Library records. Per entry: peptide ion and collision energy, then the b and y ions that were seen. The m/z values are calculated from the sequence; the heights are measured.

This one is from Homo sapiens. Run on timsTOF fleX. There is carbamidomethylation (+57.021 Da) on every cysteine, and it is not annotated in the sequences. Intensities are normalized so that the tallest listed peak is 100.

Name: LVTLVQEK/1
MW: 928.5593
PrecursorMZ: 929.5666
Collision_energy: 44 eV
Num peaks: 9
314.207 60 b3+
404.214 57 y3+
427.292 100 b4+
503.282 92 y4+
526.360 80 b5+
616.366 29 y5+
654.419 26 b6+
717.414 81 y6+
783.461 63 b7+

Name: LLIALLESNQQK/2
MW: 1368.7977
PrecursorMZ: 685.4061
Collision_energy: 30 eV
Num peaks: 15
340.259 54 b3+
403.230 22 y3+
411.297 100 b4+
517.273 98 y4+
524.381 60 b5+
604.305 60 y5+
637.465 31 b6+
733.348 66 y6+
766.507 40 b7+
846.432 94 y7+
853.539 68 b8+
959.516 41 y8+
967.582 49 b9+
1030.553 46 y9+
1143.637 33 y10+

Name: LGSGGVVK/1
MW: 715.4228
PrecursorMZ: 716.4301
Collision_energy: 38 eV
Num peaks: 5
345.250 26 y3+
372.188 61 b5+
459.293 52 y5+
471.256 100 b6+
570.325 28 b7+

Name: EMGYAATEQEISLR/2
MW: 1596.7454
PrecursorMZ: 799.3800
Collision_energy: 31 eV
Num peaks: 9
375.235 28 y3+
481.175 100 b4+
617.362 66 y5+
623.249 45 b6+
745.420 21 y6+
853.340 55 b8+
874.463 47 y7+
975.511 20 y8+
1046.548 24 y9+

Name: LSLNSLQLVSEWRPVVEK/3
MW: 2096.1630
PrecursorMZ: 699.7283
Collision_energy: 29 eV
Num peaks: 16
375.224 32 y3+
428.250 51 b4+
457.266 24 y7++
521.788 44 y8++
565.304 44 y9++
628.366 47 b6+
735.409 44 y12++
756.425 14 b7+
791.951 37 y13++
835.467 49 y14++
892.489 83 y15++
913.525 29 y7+
949.031 100 y16++
992.547 56 y17++
1042.568 38 y8+
1129.600 12 y9+

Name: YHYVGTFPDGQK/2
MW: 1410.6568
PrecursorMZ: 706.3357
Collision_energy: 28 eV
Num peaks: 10
301.130 63 b2+
332.193 40 y3+
464.193 25 b3+
544.273 47 y5+
563.261 100 b4+
691.341 51 y6+
792.389 8 y7+
849.410 37 y8+
948.479 71 y9+
1111.542 40 y10+

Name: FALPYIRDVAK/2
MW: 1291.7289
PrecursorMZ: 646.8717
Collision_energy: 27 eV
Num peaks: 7
219.113 100 b2+
332.197 64 b3+
429.250 66 b4+
864.494 28 y7+
961.547 77 y8+
1074.631 82 y9+
1145.668 52 y10+

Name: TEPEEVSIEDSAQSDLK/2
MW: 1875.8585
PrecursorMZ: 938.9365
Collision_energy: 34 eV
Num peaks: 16
375.224 69 y3+
457.193 48 b4+
462.256 100 y4+
586.235 92 b5+
590.314 51 y5+
685.304 37 b6+
772.336 60 b7+
863.411 58 y8+
885.420 36 b8+
992.453 51 y9+
1105.537 84 y10+
1129.490 41 b10+
1192.569 44 y11+
1415.617 9 b13+
1420.680 34 y13+
1617.676 13 b15+

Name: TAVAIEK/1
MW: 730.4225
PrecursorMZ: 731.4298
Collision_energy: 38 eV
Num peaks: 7
272.160 65 b3+
276.155 91 y2+
389.239 100 y3+
456.282 50 b5+
460.277 51 y4+
559.345 65 y5+
585.324 42 b6+

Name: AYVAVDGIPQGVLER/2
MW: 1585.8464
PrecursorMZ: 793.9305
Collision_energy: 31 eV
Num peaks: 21
235.108 6 b2+
304.162 14 y2+
334.176 12 b3+
405.213 50 b4+
417.246 14 y3+
504.282 19 b5+
573.336 14 y5+
619.309 21 b6+
676.330 20 b7+
701.394 14 y6+
789.414 61 b8+
798.447 100 y7+
911.531 21 y8+
968.552 22 y9+
1014.525 7 b10+
1071.547 4 b11+
1083.579 29 y10+
1170.615 14 b12+
1182.648 10 y11+
1253.685 8 y12+
1352.753 7 y13+

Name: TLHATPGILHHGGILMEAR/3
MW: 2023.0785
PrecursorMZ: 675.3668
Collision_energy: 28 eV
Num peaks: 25
215.139 22 b2+
246.156 10 y2+
352.198 99 b3+
423.235 74 b4+
492.258 45 y9++
524.283 45 b5+
560.788 96 y10++
589.825 58 b11++
617.330 40 y11++
618.336 100 b12++
619.323 43 y5+
678.357 29 b7+
703.389 56 b14++
750.909 69 y14++
789.429 54 y7+
791.441 59 b8+
801.433 63 y15++
836.951 71 y16++
846.450 67 y8+
889.972 83 b17++
904.525 58 b9+
905.481 52 y17++
983.509 46 y9+
1041.584 20 b10+
1120.568 66 y10+